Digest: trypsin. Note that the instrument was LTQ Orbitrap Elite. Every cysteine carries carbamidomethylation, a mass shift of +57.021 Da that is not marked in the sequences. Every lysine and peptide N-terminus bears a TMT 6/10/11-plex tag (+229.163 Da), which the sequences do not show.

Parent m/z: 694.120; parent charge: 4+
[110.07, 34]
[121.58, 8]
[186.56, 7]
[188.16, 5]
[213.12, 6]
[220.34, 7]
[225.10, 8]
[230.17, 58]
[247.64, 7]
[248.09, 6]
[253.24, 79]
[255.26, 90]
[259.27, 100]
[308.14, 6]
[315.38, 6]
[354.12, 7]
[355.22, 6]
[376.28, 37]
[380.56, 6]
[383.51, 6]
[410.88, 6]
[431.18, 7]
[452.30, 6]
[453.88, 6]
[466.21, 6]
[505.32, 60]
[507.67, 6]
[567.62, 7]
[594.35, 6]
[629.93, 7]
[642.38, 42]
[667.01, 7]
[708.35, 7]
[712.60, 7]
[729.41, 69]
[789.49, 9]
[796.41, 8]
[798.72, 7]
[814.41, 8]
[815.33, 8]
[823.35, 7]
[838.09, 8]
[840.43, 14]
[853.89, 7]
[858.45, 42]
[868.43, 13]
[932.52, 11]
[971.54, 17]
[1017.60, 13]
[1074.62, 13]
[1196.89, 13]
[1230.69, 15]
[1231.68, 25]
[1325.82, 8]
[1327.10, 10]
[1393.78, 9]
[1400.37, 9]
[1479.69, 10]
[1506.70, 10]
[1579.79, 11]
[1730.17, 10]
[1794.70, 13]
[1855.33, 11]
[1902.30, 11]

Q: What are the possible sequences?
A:
1) KSDIN(deam)GIADNNSNLESHEK (confidence 0.98)

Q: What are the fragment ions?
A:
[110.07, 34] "imm H"
[121.58, 8] "?"
[186.56, 7] "?"
[188.16, 5] "?"
[213.12, 6] "?"
[220.34, 7] "?"
[225.10, 8] "?"
[230.17, 58] "cleaved tag"
[247.64, 7] "?"
[248.09, 6] "?"
[253.24, 79] "?"
[255.26, 90] "?"
[259.27, 100] "?"
[308.14, 6] "?"
[315.38, 6] "?"
[354.12, 7] "?"
[355.22, 6] "?"
[376.28, 37] "y1+"
[380.56, 6] "?"
[383.51, 6] "?"
[410.88, 6] "?"
[431.18, 7] "internal SDIN(deam)"
[452.30, 6] "?"
[453.88, 6] "?"
[466.21, 6] "?"
[505.32, 60] "y2+"
[507.67, 6] "?"
[567.62, 7] "?"
[594.35, 6] "b7++"
[629.93, 7] "?"
[642.38, 42] "y3+"
[667.01, 7] "?"
[708.35, 7] "?"
[712.60, 7] "?"
[729.41, 69] "y4+"
[789.49, 9] "b3+"
[796.41, 8] "?"
[798.72, 7] "?"
[814.41, 8] "?"
[815.33, 8] "?"
[823.35, 7] "?"
[838.09, 8] "?"
[840.43, 14] "y5-H2O+"
[853.89, 7] "?"
[858.45, 42] "y5+"
[868.43, 13] "?"
[932.52, 11] "?"
[971.54, 17] "y6+"
[1017.60, 13] "b5+"
[1074.62, 13] "b6+"
[1196.89, 13] "?"
[1230.69, 15] "?"
[1231.68, 25] "?"
[1325.82, 8] "?"
[1327.10, 10] "?"
[1393.78, 9] "?"
[1400.37, 9] "?"
[1479.69, 10] "?"
[1506.70, 10] "?"
[1579.79, 11] "?"
[1730.17, 10] "?"
[1794.70, 13] "?"
[1855.33, 11] "?"
[1902.30, 11] "?"

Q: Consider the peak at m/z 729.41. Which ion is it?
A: Identity of m/z 729.41: y4+ - the last 4 residues (SHEK), charge 1+.

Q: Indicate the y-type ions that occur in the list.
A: y1, y2, y3, y4, y5 and y6.

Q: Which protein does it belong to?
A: Rieske domain-containing protein (MGAL_10B086507, A0A8B6CDT6), residues 74 to 92.

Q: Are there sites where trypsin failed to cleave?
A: Total missed: 1 (after K1).